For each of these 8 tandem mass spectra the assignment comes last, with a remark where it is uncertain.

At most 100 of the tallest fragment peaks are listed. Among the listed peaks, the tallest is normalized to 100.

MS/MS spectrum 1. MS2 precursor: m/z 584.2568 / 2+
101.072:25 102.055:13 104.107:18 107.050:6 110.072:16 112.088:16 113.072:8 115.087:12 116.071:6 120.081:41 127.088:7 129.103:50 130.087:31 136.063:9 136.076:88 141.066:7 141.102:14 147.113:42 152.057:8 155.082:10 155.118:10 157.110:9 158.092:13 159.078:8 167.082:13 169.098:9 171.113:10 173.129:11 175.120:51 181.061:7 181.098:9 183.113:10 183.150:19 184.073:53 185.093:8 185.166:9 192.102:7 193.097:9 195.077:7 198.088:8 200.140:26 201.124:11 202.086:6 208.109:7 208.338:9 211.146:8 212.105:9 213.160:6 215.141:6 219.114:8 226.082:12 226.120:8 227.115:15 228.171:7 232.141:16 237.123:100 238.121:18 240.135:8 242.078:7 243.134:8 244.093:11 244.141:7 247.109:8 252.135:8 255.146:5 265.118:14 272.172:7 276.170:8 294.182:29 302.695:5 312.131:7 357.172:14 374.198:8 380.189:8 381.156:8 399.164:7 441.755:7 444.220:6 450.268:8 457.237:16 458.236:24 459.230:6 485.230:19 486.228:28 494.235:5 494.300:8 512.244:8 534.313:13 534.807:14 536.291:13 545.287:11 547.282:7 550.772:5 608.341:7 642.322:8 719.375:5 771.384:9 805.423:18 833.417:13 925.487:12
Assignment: TYS(ph)QNSLFK
ID confidence: 0.98
Intensity explained: 33%
Neutral mass: 1166.499 Da
Order taken from the database: T1-Y2, S3-Q4, S6-L7
Peak assignments:
101.072,imm Q
120.081,imm F
129.103,y1-H2O
130.087,y1-NH3
136.076,imm Y
147.113,y1
237.123,a2
247.109,b2-H2O
265.118,b2
276.170,y2-H2O
294.182,y2
494.300,y4
608.341,y5
719.375,y6-NH3
805.423,y7-H3PO4

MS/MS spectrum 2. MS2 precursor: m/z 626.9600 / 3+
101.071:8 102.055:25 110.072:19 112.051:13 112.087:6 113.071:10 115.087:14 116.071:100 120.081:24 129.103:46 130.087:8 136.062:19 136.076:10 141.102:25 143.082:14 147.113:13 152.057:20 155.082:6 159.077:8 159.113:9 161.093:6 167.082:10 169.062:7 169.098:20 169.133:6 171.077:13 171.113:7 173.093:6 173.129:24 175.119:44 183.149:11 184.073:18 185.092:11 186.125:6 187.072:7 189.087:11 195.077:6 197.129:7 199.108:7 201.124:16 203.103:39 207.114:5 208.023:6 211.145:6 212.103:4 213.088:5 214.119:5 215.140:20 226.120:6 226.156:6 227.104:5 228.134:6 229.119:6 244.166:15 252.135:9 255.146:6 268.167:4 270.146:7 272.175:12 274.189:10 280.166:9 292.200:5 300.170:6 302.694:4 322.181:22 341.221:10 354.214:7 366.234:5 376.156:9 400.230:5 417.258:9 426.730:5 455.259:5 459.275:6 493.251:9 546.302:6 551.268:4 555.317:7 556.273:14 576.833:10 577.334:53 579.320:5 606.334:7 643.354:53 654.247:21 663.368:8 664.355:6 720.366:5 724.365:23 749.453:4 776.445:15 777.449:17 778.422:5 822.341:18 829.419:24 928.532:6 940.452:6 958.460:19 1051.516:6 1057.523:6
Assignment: KGS(ph)VSDPAVEGEPENKR
ID confidence: 0.70
Alternative assignments: KGSVS(ph)DPAVEGEPENKR, probability 0.30
These differ only in where the modification sits.
Neutral mass: 1877.858 Da
Peak assignments (best match):
102.055,imm E
112.087,imm R-NH3
169.098,b2-NH3
175.119,y1
186.125,b2
255.146,b3-H3PO4
268.167,internal PAV
322.181,y5^2
354.214,b4-H3PO4
376.156,b7^2
400.230,y3-NH3
417.258,y3
546.302,y4
556.273,b6-H3PO4
643.354,y5
654.247,b6
724.365,b8-H3PO4
822.341,b8
829.419,y7
940.452,y8-H2O
958.460,y8
1057.523,y9

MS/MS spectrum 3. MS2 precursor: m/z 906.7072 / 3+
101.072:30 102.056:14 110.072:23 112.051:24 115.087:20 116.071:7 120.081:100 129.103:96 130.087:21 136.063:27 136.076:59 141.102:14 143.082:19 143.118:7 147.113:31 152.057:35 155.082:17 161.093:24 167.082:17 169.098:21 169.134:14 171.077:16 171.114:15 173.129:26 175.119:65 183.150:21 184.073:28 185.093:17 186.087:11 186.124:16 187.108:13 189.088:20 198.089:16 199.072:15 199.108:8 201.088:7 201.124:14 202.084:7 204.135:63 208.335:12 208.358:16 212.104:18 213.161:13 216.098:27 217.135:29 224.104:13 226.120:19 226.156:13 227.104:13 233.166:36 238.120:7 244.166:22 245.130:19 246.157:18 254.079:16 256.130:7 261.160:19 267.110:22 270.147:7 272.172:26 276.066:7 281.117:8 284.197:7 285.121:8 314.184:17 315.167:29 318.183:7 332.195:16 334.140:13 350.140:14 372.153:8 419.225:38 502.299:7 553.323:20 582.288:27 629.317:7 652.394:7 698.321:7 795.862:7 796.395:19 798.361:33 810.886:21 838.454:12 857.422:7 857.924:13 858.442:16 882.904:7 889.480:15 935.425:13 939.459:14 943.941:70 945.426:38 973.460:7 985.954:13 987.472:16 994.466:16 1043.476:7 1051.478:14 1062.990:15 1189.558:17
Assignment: TSNS(ph)M(ox)NTPNSERNPFFSEYSQGK
ID confidence: 0.60
Alternative assignments: TS(ph)NSM(ox)NTPNSERNPFFSEYSQGK, probability 0.25; T(ph)SNSM(ox)NTPNSERNPFFSEYSQGK, probability 0.05
These differ only in where the modification sits.
Neutral mass: 2717.100 Da
Peak assignments (best match):
101.072,imm Q
102.056,imm E
120.081,imm F
129.103,y1-H2O
130.087,y1-NH3
136.076,imm Y
147.113,y1
161.093,a2
171.077,b2-H2O
186.124,y2-H2O
187.108,y2-NH3
189.088,b2
204.135,y2
285.121,b3-H2O
314.184,y3-H2O
315.167,y3-NH3
332.195,y3
372.153,b4-H3PO4
419.225,y4
582.288,y5
698.321,internal PNSERN
798.361,y7
935.425,y16-NH3^2
943.941,y16^2
945.426,y8
985.954,y17-NH3^2
994.466,y17^2
1051.478,y18^2
1189.558,y10

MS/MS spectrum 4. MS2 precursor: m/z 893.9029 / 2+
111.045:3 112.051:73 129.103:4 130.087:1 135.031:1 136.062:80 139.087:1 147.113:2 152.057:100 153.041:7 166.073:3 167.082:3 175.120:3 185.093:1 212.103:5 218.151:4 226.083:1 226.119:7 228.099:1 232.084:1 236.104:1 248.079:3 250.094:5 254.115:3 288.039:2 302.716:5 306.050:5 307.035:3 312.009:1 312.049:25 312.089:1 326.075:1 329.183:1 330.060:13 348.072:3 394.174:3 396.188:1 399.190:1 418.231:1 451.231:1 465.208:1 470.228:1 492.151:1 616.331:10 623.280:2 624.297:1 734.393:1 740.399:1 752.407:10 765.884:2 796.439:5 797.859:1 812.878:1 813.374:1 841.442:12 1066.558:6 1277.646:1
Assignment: TGS(ph)PSPNPQPQPTAEAK
ID confidence: 0.80
Alternative assignments: TGSPS(ph)PNPQPQPTAEAK, probability 0.05
These differ only in where the modification sits.
Neutral mass: 1785.791 Da
Peak assignments (best match):
129.103,y1-H2O
130.087,y1-NH3
147.113,y1
218.151,y2
228.099,b3-H3PO4
326.075,b3
329.183,y3-H2O
418.231,y4
492.151,b5-H2O
616.331,y6
623.280,b7-H3PO4
765.884,y15-H3PO4^2
841.442,y8
1066.558,y10
1277.646,y12

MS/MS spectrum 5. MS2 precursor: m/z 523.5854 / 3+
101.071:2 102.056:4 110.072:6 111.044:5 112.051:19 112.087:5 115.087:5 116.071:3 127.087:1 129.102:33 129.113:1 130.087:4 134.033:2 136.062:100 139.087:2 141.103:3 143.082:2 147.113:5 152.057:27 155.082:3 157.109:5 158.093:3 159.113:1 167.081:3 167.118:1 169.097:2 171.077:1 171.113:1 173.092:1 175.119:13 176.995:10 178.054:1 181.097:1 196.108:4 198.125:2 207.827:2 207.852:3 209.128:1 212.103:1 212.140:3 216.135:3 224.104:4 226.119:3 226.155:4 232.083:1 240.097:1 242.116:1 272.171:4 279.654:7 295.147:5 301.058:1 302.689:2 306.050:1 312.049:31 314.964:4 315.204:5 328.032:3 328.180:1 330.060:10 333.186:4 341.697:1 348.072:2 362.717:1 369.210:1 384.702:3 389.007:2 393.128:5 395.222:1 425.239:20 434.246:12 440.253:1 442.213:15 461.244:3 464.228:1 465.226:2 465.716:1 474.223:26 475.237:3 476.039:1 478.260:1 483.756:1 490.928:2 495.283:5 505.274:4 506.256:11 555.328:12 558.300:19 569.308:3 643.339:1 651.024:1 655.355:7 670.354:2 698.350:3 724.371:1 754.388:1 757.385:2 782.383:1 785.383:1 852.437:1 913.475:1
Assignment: RTLS(ph)EESKPQTGR
ID confidence: 0.40
Alternative assignments: RT(ph)LSEESKPQTGR, probability 0.25; RTLSEES(ph)KPQTGR, probability 0.25
These differ only in where the modification sits.
Neutral mass: 1567.734 Da
Peak assignments (best match):
101.071,imm Q
102.056,imm E
112.087,imm R-NH3
129.113,a1
157.109,y1-H2O
158.093,y1-NH3
175.119,y1
279.654,y5^2
333.186,y3
461.244,y4
490.928,p-H3PO4^3
558.300,y5
569.308,b5-H3PO4
698.350,b6-H3PO4
785.383,b7-H3PO4
913.475,b8-H3PO4

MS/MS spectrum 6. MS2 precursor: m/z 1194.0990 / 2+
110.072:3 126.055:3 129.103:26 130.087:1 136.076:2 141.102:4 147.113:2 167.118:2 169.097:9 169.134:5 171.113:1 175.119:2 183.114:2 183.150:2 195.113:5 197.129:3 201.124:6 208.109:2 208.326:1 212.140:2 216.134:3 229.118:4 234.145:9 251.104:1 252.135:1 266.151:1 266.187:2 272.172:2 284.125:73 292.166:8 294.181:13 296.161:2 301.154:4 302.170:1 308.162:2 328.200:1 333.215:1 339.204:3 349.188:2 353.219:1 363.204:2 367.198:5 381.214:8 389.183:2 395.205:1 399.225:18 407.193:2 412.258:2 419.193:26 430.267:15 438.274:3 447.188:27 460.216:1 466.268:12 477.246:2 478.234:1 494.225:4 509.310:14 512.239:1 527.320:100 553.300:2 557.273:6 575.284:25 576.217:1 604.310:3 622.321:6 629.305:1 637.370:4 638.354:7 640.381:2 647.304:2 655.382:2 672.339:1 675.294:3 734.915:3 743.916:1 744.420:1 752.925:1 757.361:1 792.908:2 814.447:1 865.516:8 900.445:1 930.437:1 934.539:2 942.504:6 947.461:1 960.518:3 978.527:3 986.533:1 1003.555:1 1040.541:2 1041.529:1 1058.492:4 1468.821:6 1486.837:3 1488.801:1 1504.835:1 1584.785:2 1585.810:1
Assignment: EVPADYKPPTAVSS(ph)PIQPPVSK
ID confidence: 0.65
Alternative assignments: EVPADYKPPTAVS(ph)SPIQPPVSK, probability 0.25; EVPADYKPPT(ph)AVSSPIQPPVSK, probability 0.05
These differ only in where the modification sits.
Neutral mass: 2386.183 Da
Peak assignments (best match):
129.103,y1-H2O
130.087,y1-NH3
136.076,imm Y
147.113,y1
201.124,a2
216.134,y2-H2O
229.118,b2
234.145,y2
284.125,internal PAD
294.181,internal PPV
296.161,internal PPT
308.162,b3-H2O
333.215,y3
339.204,internal PIQ
367.198,internal PPTA
381.214,internal PPVS
407.193,internal DYK
412.258,y4-H2O
430.267,y4
447.188,internal PADY
466.268,internal PPTAV
478.234,internal ADYK
494.225,b5-H2O
509.310,y5-H2O
512.239,b5
527.320,y5
553.300,internal PPTAVS
575.284,internal PADYK
637.370,y6-H2O
638.354,y6-NH3
647.304,a6
655.382,y6
672.339,internal PADYKP
675.294,b6
743.916,y15-H3PO4^2
744.420,y15-H3PO4^2 13C
792.908,y15^2
865.516,y8
900.445,b8
934.539,y9-H3PO4
1486.837,y15-H3PO4
1584.785,y15

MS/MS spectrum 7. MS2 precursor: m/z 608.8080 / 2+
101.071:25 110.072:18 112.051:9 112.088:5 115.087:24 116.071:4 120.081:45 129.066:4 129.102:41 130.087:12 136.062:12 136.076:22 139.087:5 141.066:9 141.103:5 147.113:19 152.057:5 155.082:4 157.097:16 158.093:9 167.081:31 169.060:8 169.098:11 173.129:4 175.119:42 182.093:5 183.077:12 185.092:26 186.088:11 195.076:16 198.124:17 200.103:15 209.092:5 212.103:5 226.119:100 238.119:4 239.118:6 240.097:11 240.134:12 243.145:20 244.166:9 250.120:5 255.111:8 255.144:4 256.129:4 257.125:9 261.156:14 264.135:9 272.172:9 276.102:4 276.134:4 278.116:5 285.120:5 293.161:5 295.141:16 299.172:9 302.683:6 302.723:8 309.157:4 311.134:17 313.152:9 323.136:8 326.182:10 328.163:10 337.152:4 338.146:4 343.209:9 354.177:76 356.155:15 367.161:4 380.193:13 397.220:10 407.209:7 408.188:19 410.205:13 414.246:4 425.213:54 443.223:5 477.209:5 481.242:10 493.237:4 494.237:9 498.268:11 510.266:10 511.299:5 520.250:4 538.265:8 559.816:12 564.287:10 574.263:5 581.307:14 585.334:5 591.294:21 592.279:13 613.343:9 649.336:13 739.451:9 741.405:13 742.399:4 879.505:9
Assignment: (ac)-SAFQQAQAPAR
ID confidence: 0.90
Intensity explained: 15%
Neutral mass: 1215.601 Da
Order taken from the database: S1-Q4, A6-Q7, P9-A10
Peak assignments:
101.071,imm Q
112.088,imm R-NH3
120.081,imm F
158.093,y1-NH3
175.119,y1
183.077,b2-H2O
326.182,y3-NH3
343.209,y3
397.220,y4-NH3
414.246,y4
613.343,y6
741.405,y7

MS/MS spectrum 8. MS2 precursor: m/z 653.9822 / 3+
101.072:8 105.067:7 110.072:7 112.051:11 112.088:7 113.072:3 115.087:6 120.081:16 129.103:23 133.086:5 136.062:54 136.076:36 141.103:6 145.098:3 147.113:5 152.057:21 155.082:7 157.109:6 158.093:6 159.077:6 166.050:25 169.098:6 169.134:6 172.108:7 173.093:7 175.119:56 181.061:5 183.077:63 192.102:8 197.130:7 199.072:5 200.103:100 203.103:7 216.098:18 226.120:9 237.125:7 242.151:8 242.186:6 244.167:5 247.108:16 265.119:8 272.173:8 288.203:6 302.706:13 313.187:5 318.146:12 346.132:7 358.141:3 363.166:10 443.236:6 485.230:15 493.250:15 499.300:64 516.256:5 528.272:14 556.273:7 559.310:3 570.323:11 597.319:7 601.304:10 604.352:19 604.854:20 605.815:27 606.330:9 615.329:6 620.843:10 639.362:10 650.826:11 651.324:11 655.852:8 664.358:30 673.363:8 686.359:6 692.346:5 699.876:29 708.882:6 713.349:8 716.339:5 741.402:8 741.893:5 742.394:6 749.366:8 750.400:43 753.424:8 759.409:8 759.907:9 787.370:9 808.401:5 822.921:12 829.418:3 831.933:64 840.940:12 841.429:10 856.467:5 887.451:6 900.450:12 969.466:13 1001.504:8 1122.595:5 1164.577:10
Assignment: AQYTASTGSSLRAS(ph)PNLR
ID confidence: 0.95
Intensity explained: 47%
Neutral mass: 1958.925 Da
Order taken from the database: A1-Q2, T4-A5, S6-S14, P15-N16
Peak assignments:
101.072,imm Q
112.088,imm R-NH3
136.076,imm Y
145.098,internal TA-CO
155.082,internal TA-H2O
157.109,y1-H2O
158.093,y1-NH3
159.077,internal AS
172.108,a2
173.093,internal TA
175.119,y1
183.077,b2-NH3
200.103,b2
237.125,internal YT-CO
247.108,internal YT-H2O
265.119,internal YT
288.203,y2
363.166,b3
499.300,y4
570.323,y11-H3PO4^2
620.843,y12-H3PO4^2
639.362,y6-H3PO4
664.358,y13-H3PO4^2
699.876,y14-H3PO4^2
713.349,y13^2
750.400,y15-H3PO4^2
831.933,y16-H3PO4^2

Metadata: Origin (species): Neurospora crassa. Proteins were digested with trypsin. Instrument: Q Exactive.